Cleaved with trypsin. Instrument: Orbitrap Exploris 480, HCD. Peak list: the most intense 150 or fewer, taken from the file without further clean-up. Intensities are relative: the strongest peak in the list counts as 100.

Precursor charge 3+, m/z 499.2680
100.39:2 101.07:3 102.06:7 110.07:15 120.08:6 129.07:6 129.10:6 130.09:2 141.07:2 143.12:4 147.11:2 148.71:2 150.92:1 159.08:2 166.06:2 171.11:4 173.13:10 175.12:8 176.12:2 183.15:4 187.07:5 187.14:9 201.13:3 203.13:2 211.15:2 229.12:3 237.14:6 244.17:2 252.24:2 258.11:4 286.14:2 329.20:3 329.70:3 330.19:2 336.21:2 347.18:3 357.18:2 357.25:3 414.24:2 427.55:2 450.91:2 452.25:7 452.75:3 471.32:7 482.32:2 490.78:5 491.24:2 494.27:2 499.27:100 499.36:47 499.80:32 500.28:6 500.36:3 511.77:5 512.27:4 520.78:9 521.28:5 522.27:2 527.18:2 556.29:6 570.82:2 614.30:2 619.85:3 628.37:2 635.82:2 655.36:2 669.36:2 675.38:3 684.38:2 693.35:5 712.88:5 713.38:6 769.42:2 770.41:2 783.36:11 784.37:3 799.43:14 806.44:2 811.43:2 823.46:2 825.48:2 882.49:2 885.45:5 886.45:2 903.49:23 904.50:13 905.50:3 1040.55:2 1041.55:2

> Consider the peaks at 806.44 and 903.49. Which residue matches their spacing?
The gap equals 97.05 and corresponds to proline (P), which has a residue mass of 97.05.

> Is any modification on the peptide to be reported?
None to report.

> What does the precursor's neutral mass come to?
Result 1494.782 Da; calc: (m/z − 1.00728) × 3.

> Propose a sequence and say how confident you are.
AGEVVHPLHAFYR [99%]

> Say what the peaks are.
101.07 a_2; 102.06 Imm-E; 110.07 Imm-H; 120.08 Imm-F; 129.07 b_2; 175.12 y_1; 176.12 y_1 isotope; 258.11 b_3; 286.14 internal-GEV; 336.21 internal-VVH; 347.18 y_5²⁺; 357.18 b_4; 452.25 y_7²⁺; 452.75 y_7²⁺ isotope; 520.78 y_8²⁺; 521.28 y_8²⁺ isotope; 556.29 y_4; 619.85 y_10²⁺; 684.38 y_11²⁺; 693.35 y_5; 712.88 y_12²⁺; 713.38 y_12²⁺ isotope; 806.44 y_6; 903.49 y_7; 904.50 y_7 isotope; 905.50 y_7 2nd isotope; 1040.55 y_8; 1041.55 y_8 isotope

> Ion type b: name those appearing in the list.
b2, b3 and b4.